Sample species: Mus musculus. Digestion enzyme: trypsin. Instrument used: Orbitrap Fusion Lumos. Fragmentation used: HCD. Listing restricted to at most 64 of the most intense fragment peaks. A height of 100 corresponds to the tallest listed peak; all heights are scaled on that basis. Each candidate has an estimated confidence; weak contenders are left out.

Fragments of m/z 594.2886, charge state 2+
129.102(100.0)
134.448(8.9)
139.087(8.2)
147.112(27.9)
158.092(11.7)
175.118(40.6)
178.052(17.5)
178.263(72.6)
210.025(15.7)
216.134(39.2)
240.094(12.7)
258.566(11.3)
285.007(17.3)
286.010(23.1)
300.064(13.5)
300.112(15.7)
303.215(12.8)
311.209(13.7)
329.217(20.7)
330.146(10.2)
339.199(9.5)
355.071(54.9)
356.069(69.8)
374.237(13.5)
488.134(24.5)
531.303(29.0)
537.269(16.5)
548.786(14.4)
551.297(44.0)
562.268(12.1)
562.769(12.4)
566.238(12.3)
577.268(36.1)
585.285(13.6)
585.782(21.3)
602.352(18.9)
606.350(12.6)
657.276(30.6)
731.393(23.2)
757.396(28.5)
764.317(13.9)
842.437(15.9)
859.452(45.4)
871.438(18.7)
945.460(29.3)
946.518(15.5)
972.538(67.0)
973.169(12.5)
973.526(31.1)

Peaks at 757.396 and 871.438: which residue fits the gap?
The gap is 114.042, which matches asparagine (N), residue mass 114.043.

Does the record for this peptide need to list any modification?
Yes, this peptide carries carbamidomethylation on C1.

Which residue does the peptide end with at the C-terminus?
R (arginine).

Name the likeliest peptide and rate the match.
C[+57.0215]RNPEWGLR [near certain, 98%]

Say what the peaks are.
175.118 y1; 531.303 y4; 757.396 y6; 871.438 y7; 657.276 b5; 158.092 y1-NH3; 300.112 b2-NH3; 585.285 precursor-H2O^2+
Probably mixed in: SKLQEVEGAVK (2+, m/z 594.33): 147.112 y1; 216.134 b2; 329.217 b3; 374.237 y4; 602.352 y6; 731.393 y7; 859.452 y8; 972.538 y9